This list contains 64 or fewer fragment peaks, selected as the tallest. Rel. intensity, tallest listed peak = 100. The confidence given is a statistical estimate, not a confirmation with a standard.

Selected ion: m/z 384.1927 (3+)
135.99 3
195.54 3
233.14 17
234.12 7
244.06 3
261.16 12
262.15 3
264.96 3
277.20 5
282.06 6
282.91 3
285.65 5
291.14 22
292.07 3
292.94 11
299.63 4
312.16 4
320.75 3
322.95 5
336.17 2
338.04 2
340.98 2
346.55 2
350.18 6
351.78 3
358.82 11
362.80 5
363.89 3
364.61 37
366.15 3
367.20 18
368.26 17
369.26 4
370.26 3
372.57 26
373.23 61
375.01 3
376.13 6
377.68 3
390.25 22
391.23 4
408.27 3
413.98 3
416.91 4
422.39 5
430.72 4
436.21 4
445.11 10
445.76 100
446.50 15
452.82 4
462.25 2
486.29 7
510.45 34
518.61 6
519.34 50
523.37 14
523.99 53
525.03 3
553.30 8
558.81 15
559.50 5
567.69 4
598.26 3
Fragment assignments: 291.14 [y3], 390.25 [y4], 445.11 [y8^2], 553.30 [y5], 391.23 [y4 13C], 135.99 [immonium Y], 598.26 [b5]
Top candidate: NFHQAYVSGK
How sure: 80%

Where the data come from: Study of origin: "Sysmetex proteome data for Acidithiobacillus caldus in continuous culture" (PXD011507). Origin (species): Acidithiobacillus caldus. The sample: strain: DSM 8584; genome: GCF_000175575.2; setting: axenic continuous culture, 38 °C; medium: Mackintosh basal salt medium with 5 mM potassium tetrathionate, pH 2.0. Cleaved with trypsin. Spectra were acquired by CID fragmentation; the instrument was LTQ Orbitrap Elite. Fragment tolerance: 0.5 m/z.